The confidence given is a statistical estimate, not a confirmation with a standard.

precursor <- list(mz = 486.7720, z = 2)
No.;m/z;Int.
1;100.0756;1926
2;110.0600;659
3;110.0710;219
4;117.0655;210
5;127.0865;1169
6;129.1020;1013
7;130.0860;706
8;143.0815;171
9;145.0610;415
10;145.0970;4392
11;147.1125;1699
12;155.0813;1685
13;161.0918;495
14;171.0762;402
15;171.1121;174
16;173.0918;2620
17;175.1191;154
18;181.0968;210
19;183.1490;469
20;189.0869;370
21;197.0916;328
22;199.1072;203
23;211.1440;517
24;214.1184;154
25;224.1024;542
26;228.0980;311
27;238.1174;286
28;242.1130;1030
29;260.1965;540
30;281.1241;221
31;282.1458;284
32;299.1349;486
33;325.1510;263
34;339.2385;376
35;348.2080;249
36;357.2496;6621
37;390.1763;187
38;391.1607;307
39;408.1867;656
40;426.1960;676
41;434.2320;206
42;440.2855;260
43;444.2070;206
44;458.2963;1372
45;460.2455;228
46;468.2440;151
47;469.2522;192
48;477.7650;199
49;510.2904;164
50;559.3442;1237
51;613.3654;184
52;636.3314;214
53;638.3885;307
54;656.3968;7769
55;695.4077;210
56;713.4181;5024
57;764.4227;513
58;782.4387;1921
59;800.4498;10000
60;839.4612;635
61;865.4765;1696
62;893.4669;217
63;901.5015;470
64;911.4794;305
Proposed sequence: ATSGPTTPLK 99%
Mods: none; Formula: C42H73N11O15; Precursor error: +0.7 ppm; Neutral mass: 971.529 Da; Order not shown by the fragments: none
Fragment annotation: {"internal SG-CO": 117.0655, "y1-H2O": 129.1020, "y1-NH3": 130.0860, "internal SG": 145.0610, "a2": 145.0970, "y1": 147.1125, "b2-H2O": 155.0813, "internal TS-CO": 161.0918, "internal TS-H2O": 171.0762, "internal PT-CO": 171.1121, "b2": 173.0918, "internal PT-H2O": 181.0968, "internal PL-CO": 183.1490, "internal TS": 189.0869, "internal PT": 199.1072, "internal PL": 211.1440, "b3-H2O": 242.1130, "y2": 260.1965, "b4-H2O": 299.1349, "y3-H2O": 339.2385, "y7-H2O++": 348.2080, "y3": 357.2496, "y4-H2O": 440.2855, "y4": 458.2963, "precursor-H2O++": 477.7650, "internal PTTPL": 510.2904, "y5": 559.3442, "y6-H2O": 638.3885, "y6": 656.3968, "y7-H2O": 695.4077, "y7": 713.4181, "y8-H2O": 782.4387, "y8": 800.4498, "y9": 901.5015}

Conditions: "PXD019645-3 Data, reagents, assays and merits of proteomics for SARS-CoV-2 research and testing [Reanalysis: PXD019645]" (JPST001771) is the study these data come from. Conditions of this sample: material: cells. The protein sample was treated with trypsin for digestion. The instrument was Orbitrap Fusion Lumos.